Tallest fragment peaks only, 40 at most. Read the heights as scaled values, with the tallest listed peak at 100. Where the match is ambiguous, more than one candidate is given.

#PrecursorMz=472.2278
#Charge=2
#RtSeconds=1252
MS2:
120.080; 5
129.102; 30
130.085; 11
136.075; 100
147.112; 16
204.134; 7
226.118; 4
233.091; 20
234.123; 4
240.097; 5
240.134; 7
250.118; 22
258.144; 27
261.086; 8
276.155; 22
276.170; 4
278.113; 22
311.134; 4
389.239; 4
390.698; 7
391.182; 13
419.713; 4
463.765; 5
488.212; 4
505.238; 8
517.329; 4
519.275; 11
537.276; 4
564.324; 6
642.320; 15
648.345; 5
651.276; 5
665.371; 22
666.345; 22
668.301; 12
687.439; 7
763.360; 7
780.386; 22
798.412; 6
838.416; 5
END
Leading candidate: YNFKDEK [99%]
Modifications: none
Elemental formula: C43H62N10O14
Calculated mass: 942.4447 Da
Precursor mass error: -3.9 ppm
Explained intensity: 73%
Bond coverage: 6 of 6
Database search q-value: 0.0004
From protein: Carboxypeptidase-like regulatory domain-containing protein (Fjoh_0129, A5FNP6)
Position in protein: 641-647
Neutral mass: 942.441 Da
Order not fixed by the main ion series: none
Peak assignments:
| m/z | ion |
|---|---|
| 147.112 | y1 |
| 276.155 | y2 |
| 391.182 | y3 |
| 519.275 | y4 |
| 666.345 | y5 |
| 780.386 | y6 |
| 390.698 | y6^2+ |
| 278.113 | b2 |
| 668.301 | b5 |
| 129.102 | y1-H2O |
| 130.085 | y1-NH3 |
| 258.144 | y2-H2O |
| 763.360 | y6-NH3 |
| 261.086 | b2-NH3 |
| 651.276 | b5-NH3 |
| 250.118 | a2 |
| 276.170 | int FK |
| 505.238 | int NFKD |
| 120.080 | Imm-F |
| 136.075 | Imm-Y |

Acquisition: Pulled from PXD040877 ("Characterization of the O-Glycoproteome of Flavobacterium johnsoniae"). This sample is of Flavobacterium johnsoniae UW101 origin. Sample details: strain: UW101; extract: SDS-PAGE gel bands, trypsin digest. Enzyme: trypsin. Instrument for these spectra: Orbitrap Fusion Lumos.